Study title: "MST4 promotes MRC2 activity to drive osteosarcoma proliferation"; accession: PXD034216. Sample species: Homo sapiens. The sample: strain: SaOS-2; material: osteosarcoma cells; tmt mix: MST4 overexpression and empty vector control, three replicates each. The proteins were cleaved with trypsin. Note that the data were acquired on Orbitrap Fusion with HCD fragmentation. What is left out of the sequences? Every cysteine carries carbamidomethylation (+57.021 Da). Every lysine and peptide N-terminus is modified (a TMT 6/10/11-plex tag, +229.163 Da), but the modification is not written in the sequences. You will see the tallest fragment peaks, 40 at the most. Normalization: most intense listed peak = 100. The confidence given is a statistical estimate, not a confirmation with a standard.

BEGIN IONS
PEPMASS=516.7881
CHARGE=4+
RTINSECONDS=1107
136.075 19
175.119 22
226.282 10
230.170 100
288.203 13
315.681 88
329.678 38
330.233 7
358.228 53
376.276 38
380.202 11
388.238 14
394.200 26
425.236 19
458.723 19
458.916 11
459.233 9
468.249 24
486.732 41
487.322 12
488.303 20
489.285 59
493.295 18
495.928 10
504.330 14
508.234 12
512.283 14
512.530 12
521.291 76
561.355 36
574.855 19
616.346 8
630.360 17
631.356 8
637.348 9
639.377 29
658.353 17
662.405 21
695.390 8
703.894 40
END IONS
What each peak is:
y1+ +K: 376.276
y2+ +Q: 504.330
y3+ +G: 561.355
y4+ +T: 662.405
y6++ +KE: 574.855
y7++ +E: 639.377
y8++ +E: 703.894
b1+ +Q: 358.228
b2+ +Y: 521.291
b3+ +H: 658.353
b3++: 329.678
b4++ +E: 394.200
b5++ +E: 458.723
b6++ +K: 637.348
b6+++: 425.236
b7+++ +E: 468.249
y8-NH3++: 695.390
a1+: 330.233
a2+: 493.295
a3+: 630.360
precursor-H2O++++: 512.283
precursor-NH3++++: 512.530
internal EEK: 616.346
imm. Y: 136.075
whole tag: 230.170
Proposed sequence: QYHEEKETGQK
How sure: secure
Other candidates: -
Precursor mass error: -1.1 ppm | Bonds covered: 10 of 10 | Residues whose order the peaks leave open: none